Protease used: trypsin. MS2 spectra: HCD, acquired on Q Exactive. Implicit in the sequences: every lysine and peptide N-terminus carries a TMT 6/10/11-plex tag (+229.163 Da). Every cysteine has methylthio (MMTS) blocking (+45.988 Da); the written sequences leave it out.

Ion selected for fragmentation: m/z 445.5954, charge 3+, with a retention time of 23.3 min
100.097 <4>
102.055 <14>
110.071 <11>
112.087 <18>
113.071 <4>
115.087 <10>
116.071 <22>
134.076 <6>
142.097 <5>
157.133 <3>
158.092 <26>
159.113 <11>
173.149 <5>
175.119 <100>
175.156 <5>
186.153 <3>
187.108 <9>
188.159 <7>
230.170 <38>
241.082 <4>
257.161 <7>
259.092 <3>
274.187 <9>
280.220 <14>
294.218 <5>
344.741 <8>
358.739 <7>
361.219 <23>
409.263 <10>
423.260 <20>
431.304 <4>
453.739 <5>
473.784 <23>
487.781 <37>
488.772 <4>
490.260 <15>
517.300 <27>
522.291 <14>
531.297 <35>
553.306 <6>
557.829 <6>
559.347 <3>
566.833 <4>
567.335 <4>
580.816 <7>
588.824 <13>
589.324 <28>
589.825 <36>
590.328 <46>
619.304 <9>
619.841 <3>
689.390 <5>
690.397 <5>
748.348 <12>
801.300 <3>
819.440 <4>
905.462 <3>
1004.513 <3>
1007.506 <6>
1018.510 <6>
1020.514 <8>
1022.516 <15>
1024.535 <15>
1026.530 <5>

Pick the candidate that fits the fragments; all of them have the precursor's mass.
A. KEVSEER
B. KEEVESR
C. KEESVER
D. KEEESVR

D

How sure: confident
Matched peaks:
ion	m/z
immonium E	102.06
immonium R-NH3	112.09
y1-NH3+	158.09
y1+	175.12
intact tag	230.17
y2-NH3+	257.16
y2+	274.19
b1++	294.22
b2++	358.74
y3+	361.22
b3++	423.26
b4++	487.78
y4+	490.26
b5-H2O++	522.29
b5++	531.30
y5+	619.30
y6+	748.35